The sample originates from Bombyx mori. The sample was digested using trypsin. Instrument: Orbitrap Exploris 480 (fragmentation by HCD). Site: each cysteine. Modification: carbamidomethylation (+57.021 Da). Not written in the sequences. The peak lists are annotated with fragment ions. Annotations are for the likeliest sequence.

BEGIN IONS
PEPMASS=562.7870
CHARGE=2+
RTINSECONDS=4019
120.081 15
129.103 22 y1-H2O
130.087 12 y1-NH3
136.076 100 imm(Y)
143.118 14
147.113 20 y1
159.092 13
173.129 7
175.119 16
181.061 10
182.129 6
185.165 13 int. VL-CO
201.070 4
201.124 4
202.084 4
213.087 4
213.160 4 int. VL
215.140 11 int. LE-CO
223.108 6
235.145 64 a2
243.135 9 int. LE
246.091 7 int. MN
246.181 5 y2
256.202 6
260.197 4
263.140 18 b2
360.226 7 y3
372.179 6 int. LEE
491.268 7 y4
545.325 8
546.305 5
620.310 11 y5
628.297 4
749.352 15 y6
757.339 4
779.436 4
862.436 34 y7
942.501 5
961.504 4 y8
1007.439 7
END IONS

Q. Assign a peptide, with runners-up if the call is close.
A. YVLEEMNVK (confidence 99%)

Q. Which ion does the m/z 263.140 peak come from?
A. The peak at m/z 263.140 is assigned to b2, which represents the first 2 residues (YV), charge 1+.

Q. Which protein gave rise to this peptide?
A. Isoleucine--tRNA ligase, cytoplasmic (A0A8R2ANA7), residues 894 to 902.